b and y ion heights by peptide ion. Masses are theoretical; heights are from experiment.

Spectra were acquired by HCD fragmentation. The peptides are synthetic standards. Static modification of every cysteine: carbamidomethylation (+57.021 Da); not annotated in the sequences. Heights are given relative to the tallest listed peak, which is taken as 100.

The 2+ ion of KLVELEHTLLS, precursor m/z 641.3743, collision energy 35
BEGIN PEAKS
mass=106.050, height=4 y1
mass=110.071, height=24 imm H
mass=219.134, height=17 y2
mass=242.186, height=13 b2
mass=341.255, height=10 b3
mass=425.245, height=63 b7^2
mass=470.297, height=5 b4
mass=471.251, height=4 y8^2
mass=475.769, height=100 b8^2
mass=532.311, height=25 b9^2
mass=570.325, height=7 y5
mass=583.381, height=5 b5
mass=588.853, height=7 b10^2
mass=699.367, height=2 y6
mass=712.424, height=19 b6
mass=849.483, height=15 b7
mass=941.494, height=4 y8
mass=950.531, height=12 b8
mass=1040.562, height=7 y9
mass=1063.615, height=7 b9
mass=1153.646, height=4 y10
END PEAKS

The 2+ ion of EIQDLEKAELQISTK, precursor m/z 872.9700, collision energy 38
BEGIN PEAKS
mass=147.113, height=49 y1
mass=243.134, height=31 b2
mass=248.160, height=55 y2
mass=335.193, height=100 y3
mass=371.193, height=20 b3
mass=448.277, height=36 y4
mass=464.243, height=2 b8^2
mass=486.219, height=43 b4
mass=509.301, height=4 y9^2
mass=576.335, height=21 y5
mass=599.304, height=10 b5
mass=630.364, height=2 y11^2
mass=689.419, height=26 y6
mass=728.346, height=8 b6
mass=751.907, height=4 y13^2
mass=818.462, height=22 y7
mass=856.441, height=2 b7
mass=889.499, height=45 y8
mass=927.478, height=21 b8
mass=1017.594, height=25 y9
mass=1056.521, height=16 b9
mass=1146.636, height=20 y10
mass=1169.605, height=7 b10
mass=1259.721, height=9 y11
mass=1297.663, height=5 b11
mass=1374.747, height=9 y12
END PEAKS

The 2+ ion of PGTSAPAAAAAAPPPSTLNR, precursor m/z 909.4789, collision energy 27
BEGIN PEAKS
mass=175.119, height=3 y1
mass=256.129, height=6 b3
mass=343.161, height=3 b4
mass=414.198, height=18 b5
mass=511.251, height=2 b6
mass=582.288, height=5 b7
mass=653.325, height=7 b8
mass=687.378, height=4 y6
mass=702.883, height=5 y15^2
mass=724.362, height=9 b9
mass=784.431, height=8 y7
mass=795.400, height=10 b10
mass=866.437, height=11 b11
mass=881.484, height=100 y8
mass=937.474, height=24 b12
mass=952.521, height=25 y9
mass=1023.558, height=19 y10
mass=1094.595, height=25 y11
mass=1165.632, height=18 y12
mass=1236.670, height=9 y13
mass=1307.707, height=3 y14
mass=1404.759, height=48 y15
mass=1475.797, height=3 y16
END PEAKS

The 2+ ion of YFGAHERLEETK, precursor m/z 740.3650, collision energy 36
BEGIN PEAKS
mass=147.113, height=57 y1
mass=248.160, height=58 y2
mass=311.139, height=25 b2
mass=368.160, height=51 b3
mass=377.203, height=4 y3
mass=521.270, height=24 y8^2
mass=552.267, height=16 b9^2
mass=556.788, height=15 y9^2
mass=576.257, height=16 b5
mass=585.299, height=39 y10^2
mass=616.788, height=13 b10^2
mass=619.330, height=5 y5
mass=658.833, height=49 y11^2
mass=705.299, height=12 b6
mass=775.431, height=21 y6
mass=861.400, height=12 b7
mass=904.473, height=36 y7
mass=1041.532, height=75 y8
mass=1103.527, height=29 b9
mass=1112.569, height=7 y9
mass=1169.591, height=100 y10
mass=1232.569, height=28 b10
mass=1316.659, height=7 y11
END PEAKS

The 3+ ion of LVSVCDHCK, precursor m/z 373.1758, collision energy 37
BEGIN PEAKS
mass=147.113, height=15 y1
mass=213.160, height=9 b2
mass=307.143, height=100 y2
mass=360.134, height=16 y5^2
mass=409.668, height=4 y6^2
mass=444.202, height=70 y3
mass=559.229, height=23 y4
mass=719.260, height=71 y5
mass=818.328, height=8 y6
mass=905.360, height=10 y7
END PEAKS

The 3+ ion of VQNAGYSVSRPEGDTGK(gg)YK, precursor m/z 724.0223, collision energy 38
BEGIN PEAKS
mass=147.113, height=42 y1
mass=228.134, height=100 b2
mass=310.176, height=88 y2
mass=342.177, height=35 b3
mass=413.214, height=9 b4
mass=552.314, height=20 y3
mass=554.767, height=5 y9^2
mass=609.336, height=18 y4
mass=632.818, height=5 y10^2
mass=633.299, height=4 b6
mass=676.334, height=22 y11^2
mass=710.383, height=55 y5
mass=725.868, height=25 y12^2
mass=769.384, height=67 y13^2
mass=819.400, height=4 b8
mass=825.410, height=5 y6
mass=850.916, height=29 y14^2
mass=879.426, height=72 y15^2
mass=882.432, height=13 y7
mass=906.432, height=6 b9
mass=914.945, height=44 y16^2
mass=971.966, height=49 y17^2
mass=1108.527, height=36 y9
mass=1351.660, height=14 y11
mass=1450.729, height=6 y12
mass=1537.760, height=10 y13
mass=1700.824, height=5 y14
END PEAKS